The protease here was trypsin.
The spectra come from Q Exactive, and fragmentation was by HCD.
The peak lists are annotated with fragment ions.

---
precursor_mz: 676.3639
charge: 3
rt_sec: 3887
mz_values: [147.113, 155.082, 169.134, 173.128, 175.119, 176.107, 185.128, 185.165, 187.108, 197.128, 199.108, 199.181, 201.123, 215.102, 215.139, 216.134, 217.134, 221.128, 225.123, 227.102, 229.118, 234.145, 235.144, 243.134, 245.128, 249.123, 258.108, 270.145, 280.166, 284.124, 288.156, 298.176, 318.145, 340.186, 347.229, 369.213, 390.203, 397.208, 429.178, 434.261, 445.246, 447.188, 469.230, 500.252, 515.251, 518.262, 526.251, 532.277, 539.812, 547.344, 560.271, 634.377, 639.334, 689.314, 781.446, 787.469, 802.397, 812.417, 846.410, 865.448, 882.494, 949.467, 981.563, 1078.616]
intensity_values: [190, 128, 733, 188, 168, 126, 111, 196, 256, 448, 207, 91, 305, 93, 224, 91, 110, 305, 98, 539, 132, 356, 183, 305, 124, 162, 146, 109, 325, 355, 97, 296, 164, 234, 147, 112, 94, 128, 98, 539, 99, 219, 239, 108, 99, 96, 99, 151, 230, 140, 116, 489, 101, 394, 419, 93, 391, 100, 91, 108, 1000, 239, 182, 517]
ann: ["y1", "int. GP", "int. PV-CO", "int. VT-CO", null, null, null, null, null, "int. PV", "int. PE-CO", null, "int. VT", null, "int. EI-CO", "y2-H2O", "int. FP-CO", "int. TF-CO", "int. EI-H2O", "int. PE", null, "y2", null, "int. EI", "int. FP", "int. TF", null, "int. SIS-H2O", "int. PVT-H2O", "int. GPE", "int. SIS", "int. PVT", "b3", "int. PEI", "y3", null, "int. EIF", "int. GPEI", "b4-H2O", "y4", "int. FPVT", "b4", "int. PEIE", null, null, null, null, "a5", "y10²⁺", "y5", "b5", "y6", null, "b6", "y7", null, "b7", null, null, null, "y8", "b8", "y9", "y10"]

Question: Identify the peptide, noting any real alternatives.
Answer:
1. YGPEIEIFPVTFSISLSK [0.99]

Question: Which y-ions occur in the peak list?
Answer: y1, y2, y3, y4, y5, y6, y7, y8, y9 and y10.

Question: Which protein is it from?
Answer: Lipoprotein (VSAL_II0370, B6EQZ4), residues 26 to 43.

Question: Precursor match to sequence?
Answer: With a calculated m/z of 676.3627, the error comes to +1.8 ppm.